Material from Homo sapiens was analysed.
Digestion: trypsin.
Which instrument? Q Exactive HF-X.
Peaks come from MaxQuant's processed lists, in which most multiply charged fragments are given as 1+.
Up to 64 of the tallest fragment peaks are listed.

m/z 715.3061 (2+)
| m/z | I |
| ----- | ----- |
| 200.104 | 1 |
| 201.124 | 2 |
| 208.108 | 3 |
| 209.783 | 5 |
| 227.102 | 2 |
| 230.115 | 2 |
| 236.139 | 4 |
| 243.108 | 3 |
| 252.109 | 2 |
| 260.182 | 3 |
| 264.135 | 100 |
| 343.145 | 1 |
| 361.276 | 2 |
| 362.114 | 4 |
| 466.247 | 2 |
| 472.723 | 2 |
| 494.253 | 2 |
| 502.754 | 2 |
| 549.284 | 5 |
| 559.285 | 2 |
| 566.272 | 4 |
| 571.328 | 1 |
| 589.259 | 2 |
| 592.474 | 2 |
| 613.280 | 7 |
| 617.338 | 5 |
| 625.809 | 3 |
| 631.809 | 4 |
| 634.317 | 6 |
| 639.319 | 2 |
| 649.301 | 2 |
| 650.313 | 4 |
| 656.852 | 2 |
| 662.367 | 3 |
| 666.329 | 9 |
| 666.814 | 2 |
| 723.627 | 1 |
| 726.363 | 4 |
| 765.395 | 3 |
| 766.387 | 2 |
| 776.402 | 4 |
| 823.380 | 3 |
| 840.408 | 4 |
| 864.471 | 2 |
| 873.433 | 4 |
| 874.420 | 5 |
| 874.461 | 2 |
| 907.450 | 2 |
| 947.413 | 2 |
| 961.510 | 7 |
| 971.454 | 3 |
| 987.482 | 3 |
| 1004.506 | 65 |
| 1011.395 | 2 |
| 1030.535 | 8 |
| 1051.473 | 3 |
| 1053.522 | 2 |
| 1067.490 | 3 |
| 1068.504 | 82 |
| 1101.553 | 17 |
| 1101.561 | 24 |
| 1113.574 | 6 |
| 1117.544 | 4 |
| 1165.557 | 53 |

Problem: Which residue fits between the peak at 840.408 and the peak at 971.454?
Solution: Peak-to-peak difference 131.046; matches methionine (M), residue mass 131.040.

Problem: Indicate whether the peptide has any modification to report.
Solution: Yes. Reportable: phosphorylation on S1, oxidation on M9 and a heavy SILAC label on R12.

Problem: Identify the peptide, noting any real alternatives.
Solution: S[Phospho]PPPMNLGM[Oxidation]NNR[Label:13C(6)]
Estimated probability: 0.99
Not ruled out: none

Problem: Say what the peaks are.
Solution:
| m/z | ion |
|---|---|
| 264.135 | b3-98 |
| 1068.504 | y9 |
| 1004.506 | y9-64 |
| 1165.557 | y10 |
| 1101.561 | y10-64 |
| 666.329 | precursor-98^2 |
| 613.280 | y5 |
| 549.284 | y5-64 |
| 631.809 | y11^2 |
| 840.408 | y7 |
| 362.114 | b3 |
| 726.363 | y6 |
| 776.402 | y7-64 |
| 823.380 | y7-17 |
| 662.367 | y6-64 |
| 1051.473 | y9-17 |
| 971.454 | y8 |
| 907.450 | y8-64 |
| 343.145 | internal PMN |

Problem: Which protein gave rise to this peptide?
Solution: Myocyte-specific enhancer factor 2C (MEF2C, Q06413), residues 240 to 251.

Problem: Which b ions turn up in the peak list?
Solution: b3.